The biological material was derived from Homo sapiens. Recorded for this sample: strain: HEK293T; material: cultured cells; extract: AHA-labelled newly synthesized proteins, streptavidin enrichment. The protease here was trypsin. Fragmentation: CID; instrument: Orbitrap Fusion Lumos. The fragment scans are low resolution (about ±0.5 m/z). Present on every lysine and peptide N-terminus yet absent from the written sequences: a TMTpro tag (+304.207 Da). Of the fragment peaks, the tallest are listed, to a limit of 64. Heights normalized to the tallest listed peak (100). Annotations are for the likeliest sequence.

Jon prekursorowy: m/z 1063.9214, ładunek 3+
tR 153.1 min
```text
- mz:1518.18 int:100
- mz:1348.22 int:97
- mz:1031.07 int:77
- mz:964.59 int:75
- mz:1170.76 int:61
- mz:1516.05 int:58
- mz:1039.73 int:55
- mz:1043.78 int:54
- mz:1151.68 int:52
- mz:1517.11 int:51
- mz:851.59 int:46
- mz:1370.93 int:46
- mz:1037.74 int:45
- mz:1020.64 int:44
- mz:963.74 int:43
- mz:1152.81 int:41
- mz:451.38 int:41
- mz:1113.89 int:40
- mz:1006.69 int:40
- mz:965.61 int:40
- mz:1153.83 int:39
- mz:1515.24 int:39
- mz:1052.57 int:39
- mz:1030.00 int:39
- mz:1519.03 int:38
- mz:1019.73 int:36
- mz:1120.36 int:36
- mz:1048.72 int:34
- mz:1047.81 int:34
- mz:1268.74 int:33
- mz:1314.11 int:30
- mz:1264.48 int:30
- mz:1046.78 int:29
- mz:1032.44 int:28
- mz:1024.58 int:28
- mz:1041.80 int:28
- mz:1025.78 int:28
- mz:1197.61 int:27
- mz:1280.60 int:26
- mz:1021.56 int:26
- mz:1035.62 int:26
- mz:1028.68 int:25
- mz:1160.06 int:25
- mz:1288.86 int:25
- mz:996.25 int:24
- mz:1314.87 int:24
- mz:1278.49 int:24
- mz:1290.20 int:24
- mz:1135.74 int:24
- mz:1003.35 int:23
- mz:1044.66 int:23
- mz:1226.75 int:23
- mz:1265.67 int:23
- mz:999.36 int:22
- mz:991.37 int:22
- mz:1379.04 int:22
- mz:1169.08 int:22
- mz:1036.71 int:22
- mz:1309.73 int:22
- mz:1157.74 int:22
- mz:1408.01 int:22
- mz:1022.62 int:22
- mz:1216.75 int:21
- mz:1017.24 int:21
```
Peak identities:
451.38	y1
1037.74	y6
1151.68	y7
1113.89	y16²⁺
1226.75	y18²⁺
1408.01	y21²⁺
964.59	b6
1288.86	b9
963.74	b14²⁺
1278.49	b19²⁺
1314.11	b20²⁺
1157.74	b8-H2O
851.59	y5 or b5
965.61	b6 iso1
1152.81	y7 iso1
Candidates, best first:
* AFNTLLPNLEEIEHLNWSEALK	99%
Formula: C134[13C]14H231N31[15N]4O42; Matched intensity: 25%; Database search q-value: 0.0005; Order not shown by the fragments: F2-T4, P7-L9, E10-H14, W17-E19